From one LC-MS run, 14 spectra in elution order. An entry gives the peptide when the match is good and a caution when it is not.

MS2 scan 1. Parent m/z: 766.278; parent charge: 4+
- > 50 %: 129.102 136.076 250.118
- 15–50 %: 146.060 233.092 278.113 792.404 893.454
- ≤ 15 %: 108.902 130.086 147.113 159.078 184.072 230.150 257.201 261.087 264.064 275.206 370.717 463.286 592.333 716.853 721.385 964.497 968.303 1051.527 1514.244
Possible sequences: {"NYAES[+79.9663]DHS[+79.9663]EDEDNDNNSATAEESTKK via the M+2 peak": "tentative", "NYAES[+79.9663]DHS[+79.9663]EDEDN[+0.9840]DNNSATAEESTKK via the M+1 peak": "doubtful", "NYAES[+79.9663]DHS[+79.9663]EDEDNDN[+0.9840]NSATAEESTKK via the M+1 peak": "doubtful", "NYAES[+79.9663]DHS[+79.9663]EDEDNDNN[+0.9840]SATAEESTKK via the M+1 peak": "doubtful"}
Matched peaks (best match):
m/z 147.113: y(1)+
m/z 275.206: y(2)+
m/z 463.286: y(4)+
m/z 592.333: y(5)+
m/z 721.385: y(6)+
m/z 792.404: y(7)+
m/z 893.454: y(8)+
m/z 964.497: y(9)+
m/z 1051.527: y(10)+
m/z 278.113: b(2)+
m/z 129.102: y(1)-H2O+
m/z 130.086: y(1)-NH3+
m/z 261.087: b(2)-NH3+
m/z 250.118: a(2)+
m/z 159.078: int. SA
m/z 230.150: int. TK
m/z 136.076: imm Y

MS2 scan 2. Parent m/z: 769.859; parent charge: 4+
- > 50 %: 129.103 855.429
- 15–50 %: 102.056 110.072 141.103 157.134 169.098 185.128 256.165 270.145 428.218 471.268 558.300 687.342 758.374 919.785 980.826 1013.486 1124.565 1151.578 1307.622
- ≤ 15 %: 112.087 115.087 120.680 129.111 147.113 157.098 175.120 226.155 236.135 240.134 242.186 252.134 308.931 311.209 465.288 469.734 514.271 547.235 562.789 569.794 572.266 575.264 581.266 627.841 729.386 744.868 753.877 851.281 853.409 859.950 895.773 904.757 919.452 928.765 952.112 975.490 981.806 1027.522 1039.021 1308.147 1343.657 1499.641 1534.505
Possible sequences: {"LKS[+79.9663]PKRPAS[+79.9663]PSS[+79.9663]PEHLPATPAESPAQR": "tentative", "LKS[+79.9663]PKRPAS[+79.9663]PS[+79.9663]SPEHLPATPAESPAQR": "doubtful", "LKS[+79.9663]PKRPASPS[+79.9663]S[+79.9663]PEHLPATPAESPAQR": "doubtful", "LKSPKRPAS[+79.9663]PS[+79.9663]S[+79.9663]PEHLPATPAESPAQR": "doubtful"}
Matched peaks (best match):
m/z 175.120: y(1)+
m/z 471.268: y(4)+
m/z 236.135: y(4)++
m/z 558.300: y(5)+
m/z 687.342: y(6)+
m/z 758.374: y(7)+
m/z 855.429: y(8)+
m/z 428.218: y(8)++
m/z 1027.522: y(10)+
m/z 514.271: y(10)++
m/z 1124.565: y(11)+
m/z 562.789: y(11)++
m/z 242.186: b(2)+
m/z 469.734: y(9)-H2O++
m/z 311.209: b(3)-H3PO4+
m/z 252.134: int. PAT-H2O
m/z 270.145: int. PAT
m/z 102.056: imm E
m/z 110.072: imm H
m/z 112.087: imm R-NH3

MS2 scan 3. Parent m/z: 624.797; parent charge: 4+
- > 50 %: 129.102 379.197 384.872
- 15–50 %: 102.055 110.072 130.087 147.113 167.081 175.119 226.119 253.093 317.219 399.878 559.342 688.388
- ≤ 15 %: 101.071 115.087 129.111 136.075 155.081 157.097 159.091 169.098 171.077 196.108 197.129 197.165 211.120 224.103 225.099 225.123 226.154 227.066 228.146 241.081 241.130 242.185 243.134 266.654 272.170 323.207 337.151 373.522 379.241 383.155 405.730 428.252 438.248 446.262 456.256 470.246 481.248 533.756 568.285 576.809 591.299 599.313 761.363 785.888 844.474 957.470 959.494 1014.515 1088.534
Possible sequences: {"KIKNENTEGS[+79.9663]PQEDGVELEGLK via the M+2 peak": "tentative", "KIKNEN[+0.9840]TEGS[+79.9663]PQEDGVELEGLK via the M+1 peak": "doubtful", "KIKN[+0.9840]ENTEGS[+79.9663]PQEDGVELEGLK via the M+1 peak": "doubtful", "KIKNENTEGS[+79.9663]PQ[+0.9840]EDGVELEGLK via the M+1 peak": "doubtful"}
Matched peaks (best match):
m/z 147.113: y(1)+
m/z 317.219: y(3)+
m/z 446.262: y(4)+
m/z 559.342: y(5)+
m/z 688.388: y(6)+
m/z 844.474: y(8)+
m/z 959.494: y(9)+
m/z 1088.534: y(10)+
m/z 242.185: b(2)+
m/z 1014.515: b(9)+
m/z 129.102: y(1)-H2O+
m/z 130.087: y(1)-NH3+
m/z 428.252: y(4)-H2O+
m/z 405.730: b(7)-H2O++
m/z 470.246: b(8)-H2O++
m/z 101.071: imm Q
m/z 102.055: imm E

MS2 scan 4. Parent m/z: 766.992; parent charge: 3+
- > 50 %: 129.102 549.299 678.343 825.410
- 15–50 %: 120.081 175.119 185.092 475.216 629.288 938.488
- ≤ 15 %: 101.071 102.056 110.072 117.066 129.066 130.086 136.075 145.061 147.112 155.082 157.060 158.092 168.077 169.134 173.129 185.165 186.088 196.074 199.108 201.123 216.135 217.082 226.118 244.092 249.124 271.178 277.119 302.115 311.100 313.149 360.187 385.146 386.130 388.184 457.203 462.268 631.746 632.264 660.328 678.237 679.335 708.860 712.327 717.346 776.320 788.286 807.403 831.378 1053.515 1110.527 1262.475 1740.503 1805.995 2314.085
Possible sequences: {"SGSKDPGM[+15.9949]TGS[+79.9663]SGDIFESSSLR via the M+1 peak": "tentative", "SGSKDPGM[+15.9949]TGSS[+79.9663]GDIFESSSLR via the M+1 peak": "doubtful", "SGSKDPGM[+15.9949]T[+79.9663]GSSGDIFESSSLR via the M+1 peak": "doubtful"}
Matched peaks (best match):
m/z 175.119: y(1)+
m/z 462.268: y(4)+
m/z 549.299: y(5)+
m/z 678.343: y(6)+
m/z 825.410: y(7)+
m/z 938.488: y(8)+
m/z 1053.515: y(9)+
m/z 1110.527: y(10)+
m/z 145.061: b(2)+
m/z 360.187: b(4)+
m/z 475.216: b(5)+
m/z 629.288: b(7)+
m/z 776.320: b(8)+
m/z 158.092: y(1)-NH3+
m/z 271.178: y(2)-NH3+
m/z 660.328: y(6)-H2O+
m/z 807.403: y(7)-H2O+
m/z 457.203: b(5)-H2O+
m/z 712.327: b(8)-CH4SO+
m/z 1262.475: b(14)-H3PO4+
m/z 631.746: b(14)-H3PO4++
m/z 117.066: a(2)+
m/z 155.082: int. PG
m/z 173.129: int. SL-CO
m/z 201.123: int. SL
m/z 216.135: int. SK
m/z 217.082: int. ES
m/z 249.124: int. FE-CO
m/z 277.119: int. FE
m/z 302.115: int. PGM[+15.9949]
m/z 388.184: int. GSKD
m/z 102.056: imm E
m/z 120.081: imm F

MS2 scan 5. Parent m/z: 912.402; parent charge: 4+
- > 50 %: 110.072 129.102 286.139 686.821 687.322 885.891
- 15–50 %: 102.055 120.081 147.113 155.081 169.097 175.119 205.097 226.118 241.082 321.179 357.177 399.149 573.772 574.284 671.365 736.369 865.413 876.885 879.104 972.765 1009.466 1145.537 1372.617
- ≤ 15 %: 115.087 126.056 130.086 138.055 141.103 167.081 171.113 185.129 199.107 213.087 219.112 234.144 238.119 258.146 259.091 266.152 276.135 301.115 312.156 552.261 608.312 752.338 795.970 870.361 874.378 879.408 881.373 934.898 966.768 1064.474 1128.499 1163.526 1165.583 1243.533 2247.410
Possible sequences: {"GDLAFGAPGPRPPS[+79.9663]PFDDPADDPEHKEAEGSSSSK via the M+2 peak": "fairly confident"}
Chemical formula: C153H227N42O60P; Calculated mass: 3643.5740 Da; Order not fixed by the main ion series: G1-L3, F5-D18, P19-D22, P23-E24, A28-E29, G30-S32
Matched peaks:
m/z 147.113: y(1)+
m/z 234.144: y(2)+
m/z 321.179: y(3)+
m/z 552.261: y(6)+
m/z 752.338: y(8)+
m/z 881.373: y(9)+
m/z 1009.466: y(10)+
m/z 573.772: y(11)++
m/z 1372.617: y(13)+
m/z 686.821: y(13)++
m/z 885.891: y(17)++
m/z 286.139: b(3)+
m/z 357.177: b(4)+
m/z 129.102: y(1)-H2O+
m/z 130.086: y(1)-NH3+
m/z 876.885: y(17)-H2O++
m/z 934.898: y(18)-NH3++
m/z 865.413: b(10)-H2O+
m/z 608.312: b(13)-H2O++
m/z 258.146: a(3)+
m/z 141.103: int. AP-CO
m/z 155.081: int. PG
m/z 169.097: int. AP
m/z 185.129: int. LA
m/z 205.097: int. FG
m/z 213.087: int. DP
m/z 219.112: int. AF
m/z 226.118: int. GAP
m/z 276.135: int. AFG
m/z 399.149: int. DDPA
m/z 102.055: imm E
m/z 110.072: imm H
m/z 120.081: imm F
m/z 687.322: y(13)++ isotope

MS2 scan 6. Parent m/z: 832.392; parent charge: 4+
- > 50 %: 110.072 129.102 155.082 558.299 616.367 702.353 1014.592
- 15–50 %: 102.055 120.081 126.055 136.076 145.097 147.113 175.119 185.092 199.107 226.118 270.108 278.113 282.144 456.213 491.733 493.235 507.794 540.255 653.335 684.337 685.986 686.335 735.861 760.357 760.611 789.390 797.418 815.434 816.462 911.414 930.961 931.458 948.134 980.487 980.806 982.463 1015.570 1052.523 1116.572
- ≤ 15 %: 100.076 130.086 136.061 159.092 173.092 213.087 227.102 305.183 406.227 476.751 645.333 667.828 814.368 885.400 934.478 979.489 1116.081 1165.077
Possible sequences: {"ATDPPESTRQDAPPWGS[+79.9663]GVELTHLGSPSAQR via the M+2 peak": "tentative", "ATDPPESTRQDAPPWGSGVELT[+79.9663]HLGSPSAQR via the M+2 peak": "doubtful", "ATDPPES[+79.9663]TRQDAPPWGSGVELTHLGSPSAQR via the M+2 peak": "doubtful"}
Matched peaks (best match):
m/z 175.119: y(1)+
m/z 558.299: y(5)+
m/z 645.333: y(6)+
m/z 702.353: y(7)+
m/z 815.434: y(8)+
m/z 476.751: y(9)++
m/z 540.255: y(15)+++
m/z 685.986: y(19)+++
m/z 980.806: y(27)+++
m/z 173.092: b(2)+
m/z 684.337: y(7)-H2O+
m/z 797.418: y(8)-H2O+
m/z 934.478: y(9)-H2O+
m/z 789.390: y(16)-H3PO4++
m/z 930.961: y(18)-H3PO4++
m/z 979.489: y(19)-H3PO4++
m/z 155.082: b(2)-H2O+
m/z 270.108: b(3)-H2O+
m/z 145.097: a(2)+
m/z 102.055: imm E
m/z 110.072: imm H
m/z 159.092: imm W
m/z 931.458: y(18)-H3PO4++ isotope

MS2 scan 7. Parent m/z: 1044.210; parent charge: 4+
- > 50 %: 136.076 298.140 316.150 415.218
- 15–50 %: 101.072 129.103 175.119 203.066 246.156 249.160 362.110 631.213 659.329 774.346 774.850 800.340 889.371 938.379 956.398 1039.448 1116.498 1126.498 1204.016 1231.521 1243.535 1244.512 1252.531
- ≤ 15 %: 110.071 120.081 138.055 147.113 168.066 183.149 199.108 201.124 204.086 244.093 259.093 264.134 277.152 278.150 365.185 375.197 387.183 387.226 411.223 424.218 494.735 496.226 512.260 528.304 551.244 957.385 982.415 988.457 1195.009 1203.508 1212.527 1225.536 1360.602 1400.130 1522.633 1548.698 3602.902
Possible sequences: {"AKAGPT[+79.9663]LTDENGDDLGLPPSPGDTSYYQDQVDDFHEAR via the M+2 peak": "doubtful", "AKAGPTLT[+79.9663]DENGDDLGLPPSPGDTSYYQDQVDDFHEAR via the M+2 peak": "doubtful", "AKAGPTLTDENGDDLGLPPS[+79.9663]PGDTSYYQDQVDDFHEAR via the M+2 peak": "doubtful", "AKAGPT[+79.9663]LTDEN[+0.9840]GDDLGLPPSPGDTSYYQDQVDDFHEAR via the M+1 peak": "doubtful"}
Matched peaks (best match):
m/z 175.119: y(1)+
m/z 246.156: y(2)+
m/z 375.197: y(3)+
m/z 512.260: y(4)+
m/z 659.329: y(5)+
m/z 774.346: y(6)+
m/z 889.371: y(7)+
m/z 988.457: y(8)+
m/z 494.735: y(8)++
m/z 1116.498: y(9)+
m/z 1231.521: y(10)+
m/z 1522.633: y(12)+
m/z 1212.527: y(21)++
m/z 1203.508: y(21)-H2O++
m/z 1204.016: y(21)-NH3++
m/z 1039.448: precursor-NH3++++
m/z 551.244: int. PPSPGD
m/z 101.072: imm Q
m/z 110.071: imm H
m/z 120.081: imm F
m/z 136.076: imm Y

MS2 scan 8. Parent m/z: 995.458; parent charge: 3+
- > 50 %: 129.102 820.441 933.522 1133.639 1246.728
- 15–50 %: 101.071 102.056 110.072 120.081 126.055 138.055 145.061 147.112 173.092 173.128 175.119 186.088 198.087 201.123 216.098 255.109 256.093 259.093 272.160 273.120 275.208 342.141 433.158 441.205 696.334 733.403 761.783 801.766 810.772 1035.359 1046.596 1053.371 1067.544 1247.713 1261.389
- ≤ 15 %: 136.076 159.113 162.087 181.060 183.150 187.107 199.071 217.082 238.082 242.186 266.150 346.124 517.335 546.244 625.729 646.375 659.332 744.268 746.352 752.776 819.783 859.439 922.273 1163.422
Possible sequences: {"EDDDGDHS[+79.9663]SLQSGQSVISLLSSEELKK via the M+1 peak": "doubtful", "EDDDGDHSS[+79.9663]LQSGQSVISLLSSEELKK via the M+1 peak": "doubtful", "EDDDGDHSSLQS[+79.9663]GQSVISLLSSEELKK via the M+1 peak": "doubtful", "EDDDGDHSSLQSGQS[+79.9663]VISLLSSEELKK via the M+1 peak": "doubtful"}
Matched peaks (best match):
m/z 147.112: y(1)+
m/z 275.208: y(2)+
m/z 517.335: y(4)+
m/z 646.375: y(5)+
m/z 733.403: y(6)+
m/z 820.441: y(7)+
m/z 933.522: y(8)+
m/z 1046.596: y(9)+
m/z 1133.639: y(10)+
m/z 1246.728: y(11)+
m/z 819.783: b(15)++
m/z 129.102: y(1)-H2O+
m/z 1053.371: b(10)-H3PO4+
m/z 1261.389: b(11)-H2O+
m/z 810.772: b(15)-H2O++
m/z 102.056: a(1)+
m/z 217.082: a(2)+
m/z 145.061: int. SG
m/z 159.113: int. SV-CO
m/z 173.128: int. SL-CO
m/z 186.088: int. GQ
m/z 187.107: int. SV
m/z 198.087: int. QS-H2O
m/z 201.123: int. SL
m/z 216.098: int. QS
m/z 242.186: int. LK
m/z 255.109: int. QSG-H2O
m/z 259.093: int. EE
m/z 273.120: int. QSG
m/z 346.124: int. SEE
m/z 433.158: int. SSEE
m/z 101.071: imm Q
m/z 110.072: imm H

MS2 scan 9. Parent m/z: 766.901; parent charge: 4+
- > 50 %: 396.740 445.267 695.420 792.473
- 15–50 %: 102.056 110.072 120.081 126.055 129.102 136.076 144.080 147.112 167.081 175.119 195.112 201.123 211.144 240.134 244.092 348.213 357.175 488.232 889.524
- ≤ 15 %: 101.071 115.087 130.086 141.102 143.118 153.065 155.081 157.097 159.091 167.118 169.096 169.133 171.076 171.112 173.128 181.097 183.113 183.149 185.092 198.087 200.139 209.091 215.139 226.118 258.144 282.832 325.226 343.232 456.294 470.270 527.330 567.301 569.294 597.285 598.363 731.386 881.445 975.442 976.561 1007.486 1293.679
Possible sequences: {"LSGINEIPRPFS[+79.9663]PPVTSNTSPPPAAPLAR via the M+1 peak": "leaning", "LSGINEIPRPFSPPVTS[+79.9663]NTSPPPAAPLAR via the M+1 peak": "doubtful"}
Matched peaks (best match):
m/z 175.119: y(1)+
m/z 456.294: y(4)+
m/z 527.330: y(5)+
m/z 598.363: y(6)+
m/z 695.420: y(7)+
m/z 348.213: y(7)++
m/z 792.473: y(8)+
m/z 396.740: y(8)++
m/z 889.524: y(9)+
m/z 445.267: y(9)++
m/z 976.561: y(10)+
m/z 201.123: b(2)+
m/z 258.144: b(3)+
m/z 731.386: y(15)-NH3++
m/z 183.113: b(2)-H2O+
m/z 240.134: b(3)-H2O+
m/z 597.285: b(6)-NH3+
m/z 173.128: a(2)+
m/z 141.102: int. PA-CO
m/z 143.118: int. GI-CO
m/z 157.097: int. SP-CO
m/z 167.081: int. SP-H2O
m/z 167.118: int. PP-CO
m/z 169.096: int. PA
m/z 171.112: int. GI
m/z 183.149: int. IP-CO
m/z 185.092: int. SP
m/z 195.112: int. PP
m/z 211.144: int. IP
m/z 244.092: int. NE
m/z 357.175: int. INE
m/z 102.056: imm E
m/z 120.081: imm F

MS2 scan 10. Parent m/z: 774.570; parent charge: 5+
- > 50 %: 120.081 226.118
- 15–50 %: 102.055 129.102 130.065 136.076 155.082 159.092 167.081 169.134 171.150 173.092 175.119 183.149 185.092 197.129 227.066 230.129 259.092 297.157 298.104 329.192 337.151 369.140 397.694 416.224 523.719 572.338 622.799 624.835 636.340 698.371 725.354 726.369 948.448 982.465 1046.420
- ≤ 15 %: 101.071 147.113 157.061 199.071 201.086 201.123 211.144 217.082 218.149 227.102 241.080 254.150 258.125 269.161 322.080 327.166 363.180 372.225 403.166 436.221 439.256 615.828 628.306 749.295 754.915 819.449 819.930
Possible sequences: {"WAPVGAVAEARPGATAFLEEATAEEPGAAPGS[+79.9663]PPDSPGR via the M+2 peak": "tentative"}
Matched peaks:
m/z 175.119: y(1)+
m/z 329.192: y(3)+
m/z 416.224: y(4)+
m/z 628.306: y(6)+
m/z 725.354: y(7)+
m/z 363.180: y(7)++
m/z 1046.420: y(10)+
m/z 523.719: y(10)++
m/z 258.125: b(2)+
m/z 397.694: y(8)-H3PO4++
m/z 948.448: y(10)-H3PO4+
m/z 622.799: y(14)-H3PO4++
m/z 230.129: a(2)+
m/z 226.118: int. PGA
m/z 254.150: int. PVG
m/z 297.157: int. PGAA
m/z 322.080: int. PGS[+79.9663]
m/z 327.166: int. PGAT
m/z 102.055: imm E
m/z 120.081: imm F
m/z 159.092: imm W

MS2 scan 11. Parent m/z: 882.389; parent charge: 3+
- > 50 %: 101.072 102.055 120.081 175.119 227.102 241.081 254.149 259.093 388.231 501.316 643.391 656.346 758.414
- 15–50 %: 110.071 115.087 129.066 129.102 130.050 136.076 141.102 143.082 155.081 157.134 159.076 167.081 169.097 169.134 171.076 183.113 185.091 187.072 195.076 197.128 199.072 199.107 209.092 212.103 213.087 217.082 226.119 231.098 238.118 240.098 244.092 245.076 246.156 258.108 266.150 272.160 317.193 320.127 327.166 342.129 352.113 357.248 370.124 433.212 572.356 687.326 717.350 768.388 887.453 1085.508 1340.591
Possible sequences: {"LSAITM[+15.9949]ALQYGS[+79.9663]ES[+79.9663]EEDAALAAAR via the M+1 peak": "tentative", "LSAITM[+15.9949]ALQY[+79.9663]GSES[+79.9663]EEDAALAAAR via the M+1 peak": "doubtful", "LSAIT[+79.9663]M[+15.9949]ALQYGSES[+79.9663]EEDAALAAAR via the M+1 peak": "doubtful", "LS[+79.9663]AITM[+15.9949]ALQYGSES[+79.9663]EEDAALAAAR via the M+1 peak": "doubtful"}
Matched peaks (best match):
m/z 175.119: y(1)+
m/z 246.156: y(2)+
m/z 317.193: y(3)+
m/z 388.231: y(4)+
m/z 501.316: y(5)+
m/z 572.356: y(6)+
m/z 643.391: y(7)+
m/z 758.414: y(8)+
m/z 887.453: y(9)+
m/z 272.160: b(3)+
m/z 1085.508: y(11)-H3PO4+
m/z 183.113: b(2)-H2O+
m/z 254.149: b(3)-H2O+
m/z 258.108: int. DAA
m/z 320.127: int. TM[+15.9949]A
m/z 433.212: int. AITM[+15.9949]
m/z 101.072: imm Q
m/z 102.055: imm E
m/z 136.076: imm Y

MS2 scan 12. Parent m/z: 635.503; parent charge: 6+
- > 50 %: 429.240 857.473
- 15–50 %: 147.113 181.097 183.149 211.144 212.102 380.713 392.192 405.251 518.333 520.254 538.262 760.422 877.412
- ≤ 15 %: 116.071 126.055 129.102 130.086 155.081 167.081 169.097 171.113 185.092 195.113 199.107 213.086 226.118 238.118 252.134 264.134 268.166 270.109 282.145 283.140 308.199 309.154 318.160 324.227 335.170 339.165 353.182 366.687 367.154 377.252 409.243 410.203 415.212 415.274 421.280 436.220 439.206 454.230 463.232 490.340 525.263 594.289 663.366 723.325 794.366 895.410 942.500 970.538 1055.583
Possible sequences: {"AS[+79.9663]PATQPPPLLPPSATGPDATVGGPAPTPLLPPSATASVK via the M+1 peak": "leaning", "ASPAT[+79.9663]QPPPLLPPSATGPDATVGGPAPTPLLPPSATASVK via the M+1 peak": "doubtful"}
Matched peaks (best match):
m/z 147.113: y(1)+
m/z 663.366: y(7)+
m/z 760.422: y(8)+
m/z 380.713: y(8)++
m/z 857.473: y(9)+
m/z 429.240: y(9)++
m/z 129.102: y(1)-H2O+
m/z 130.086: y(1)-NH3+
m/z 238.118: b(3)-H3PO4+
m/z 309.154: b(4)-H3PO4+
m/z 410.203: b(5)-H3PO4+
m/z 538.262: b(6)-H3PO4+
m/z 942.500: b(10)-H3PO4+
m/z 1055.583: b(11)-H3PO4+
m/z 212.102: int. GGP
m/z 226.118: int. GPA
m/z 264.134: int. PPS-H2O
m/z 270.109: int. GPD
m/z 282.145: int. PPS
m/z 283.140: int. GGPA
m/z 308.199: int. PPL
m/z 324.227: int. PLL
m/z 353.182: int. PPSA
m/z 405.251: int. PPPL
m/z 409.243: int. PTPL
m/z 421.280: int. PPLL
m/z 454.230: int. PPSAT
m/z 518.333: int. PPPLL
m/z 525.263: int. PPSATA

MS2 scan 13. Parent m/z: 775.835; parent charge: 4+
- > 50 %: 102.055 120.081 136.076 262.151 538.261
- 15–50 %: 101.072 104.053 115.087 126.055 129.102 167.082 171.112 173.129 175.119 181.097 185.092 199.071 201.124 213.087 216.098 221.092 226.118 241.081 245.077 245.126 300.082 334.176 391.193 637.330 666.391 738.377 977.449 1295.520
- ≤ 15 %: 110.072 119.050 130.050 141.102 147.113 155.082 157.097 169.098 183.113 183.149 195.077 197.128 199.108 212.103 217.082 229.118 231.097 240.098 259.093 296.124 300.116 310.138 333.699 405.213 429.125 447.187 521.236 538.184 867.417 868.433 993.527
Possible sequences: {"YGLLANTEDPTEMASLDS[+79.9663]DEETVFESR via the M+1 peak": "leaning", "YGLLANTEDPTEMAS[+79.9663]LDSDEETVFESR via the M+1 peak": "doubtful", "YGLLANTEDPT[+79.9663]EMASLDSDEETVFESR via the M+1 peak": "doubtful"}
Matched peaks (best match):
m/z 175.119: y(1)+
m/z 262.151: y(2)+
m/z 391.193: y(3)+
m/z 538.261: y(4)+
m/z 637.330: y(5)+
m/z 738.377: y(6)+
m/z 867.417: y(7)+
m/z 221.092: b(2)+
m/z 334.176: b(3)+
m/z 977.449: b(9)+
m/z 245.126: y(2)-NH3+
m/z 521.236: y(4)-NH3+
m/z 171.112: int. GL
m/z 173.129: int. SL-CO
m/z 181.097: int. PT-H2O
m/z 183.113: int. SL-H2O
m/z 185.092: int. DP-CO
m/z 199.071: int. ES-H2O
m/z 199.108: int. PT
m/z 201.124: int. SL
m/z 213.087: int. DP
m/z 216.098: int. NT
m/z 217.082: int. ES
m/z 229.118: int. LD
m/z 231.097: int. TE
m/z 241.081: int. EE-H2O
m/z 245.077: int. ED
m/z 259.093: int. EE
m/z 102.055: imm E
m/z 104.053: imm M
m/z 120.081: imm F
m/z 136.076: imm Y

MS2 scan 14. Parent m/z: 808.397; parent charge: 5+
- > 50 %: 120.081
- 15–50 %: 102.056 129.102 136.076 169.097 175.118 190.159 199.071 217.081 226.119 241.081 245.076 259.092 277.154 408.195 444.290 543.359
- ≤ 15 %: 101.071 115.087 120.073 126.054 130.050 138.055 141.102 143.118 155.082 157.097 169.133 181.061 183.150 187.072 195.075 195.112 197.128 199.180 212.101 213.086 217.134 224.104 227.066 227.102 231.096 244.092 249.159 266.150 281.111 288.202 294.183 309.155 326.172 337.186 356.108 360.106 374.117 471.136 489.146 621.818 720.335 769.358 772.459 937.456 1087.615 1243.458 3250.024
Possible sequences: {"YLMLPAPMLGSAET[+79.9663]PPPVPAPGSPVSGSS[+79.9663]PFATQVGVIR via the M+2 peak": "doubtful", "YLMLPAPMLGSAETPPPVPAPGS[+79.9663]PVSGSS[+79.9663]PFATQVGVIR via the M+2 peak": "doubtful", "YLMLPAPMLGS[+79.9663]AETPPPVPAPGSPVSGSS[+79.9663]PFATQVGVIR via the M+2 peak": "doubtful"}
Matched peaks (best match):
m/z 175.118: y(1)+
m/z 288.202: y(2)+
m/z 444.290: y(4)+
m/z 543.359: y(5)+
m/z 772.459: y(7)+
m/z 1087.615: y(10)+
m/z 277.154: b(2)+
m/z 408.195: b(3)+
m/z 249.159: a(2)+
m/z 226.119: int. APG
m/z 266.150: int. PAP
m/z 101.071: imm Q
m/z 102.056: imm E
m/z 120.081: imm F
m/z 136.076: imm Y

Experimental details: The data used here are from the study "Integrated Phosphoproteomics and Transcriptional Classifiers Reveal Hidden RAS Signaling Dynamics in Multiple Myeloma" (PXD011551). The analysed material came from Homo sapiens. Conditions of this sample: health: multiple myeloma; strain: MM.1S; extract: phosphopeptide enrichment (Fe3+-IMAC). Proteolytic enzyme: trypsin. Which instrument and fragmentation? Q Exactive Plus and HCD.